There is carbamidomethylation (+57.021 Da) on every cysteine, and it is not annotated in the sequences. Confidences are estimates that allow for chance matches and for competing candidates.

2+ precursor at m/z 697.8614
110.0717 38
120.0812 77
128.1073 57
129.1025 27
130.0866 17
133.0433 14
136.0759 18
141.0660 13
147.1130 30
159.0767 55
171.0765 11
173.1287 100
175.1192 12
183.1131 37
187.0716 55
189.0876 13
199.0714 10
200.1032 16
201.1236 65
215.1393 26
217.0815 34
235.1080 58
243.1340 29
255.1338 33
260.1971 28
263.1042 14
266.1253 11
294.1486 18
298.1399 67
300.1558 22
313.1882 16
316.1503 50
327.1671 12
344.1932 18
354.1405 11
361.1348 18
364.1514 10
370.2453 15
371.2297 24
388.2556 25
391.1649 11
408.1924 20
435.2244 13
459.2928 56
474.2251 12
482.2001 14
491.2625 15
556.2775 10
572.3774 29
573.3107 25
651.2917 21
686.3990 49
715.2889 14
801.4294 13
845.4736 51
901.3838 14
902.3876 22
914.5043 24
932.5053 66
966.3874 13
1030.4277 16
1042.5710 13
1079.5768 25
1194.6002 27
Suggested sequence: VTDFSGTDIAQLK
Conf.: 99%
Other candidates: none close
Modifications: none; Chemical formula: C61H99N15O22; Theoretical neutral mass: 1393.7089 Da; Mass error: -0.5 ppm; Matched intensity: 62%; Cleavages seen: 9 of 12; Observed mass: 1393.708 Da; Stretches of unproven order: V1-T2, G6-D8
Peak assignments:
120.0812	immonium F
129.1025	y_1-H2O+
130.0866	y_1-NH3+
141.0660	internal-GT-H2O
147.1130	y_1+
159.0767	internal-GT
173.1287	a_2+
183.1131	b_2-H2O+
189.0876	internal-TD-CO
199.0714	internal-TD-H2O
200.1032	internal-AQ
201.1236	b_2+
217.0815	internal-TD
235.1080	internal-FS
260.1971	y_2+
263.1042	internal-DF
298.1399	b_3-H2O+
300.1558	internal-DIA
313.1882	internal-IAQ
316.1503	b_3+
361.1348	internal-SGTD
364.1514	internal-TDF
370.2453	y_3-H2O+
371.2297	y_3-NH3+
388.2556	y_3+
459.2928	y_4+
572.3774	y_5+
845.4736	y_8+
932.5053	y_9+
1079.5768	y_10+
1194.6002	y_11+

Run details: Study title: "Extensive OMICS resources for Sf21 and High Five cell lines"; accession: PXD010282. Species listed for the study: Spodoptera frugiperda and Trichoplusia ni. Sample details: strain: Sf21; material: cells; extract: tryptic peptides, high pH reversed-phase prefractionated; method: MaxQuant Andromeda peak list, HCD FTMS. Proteolytic enzyme: trypsin. The software merged each recognised isotope cluster into one peak at charge 1.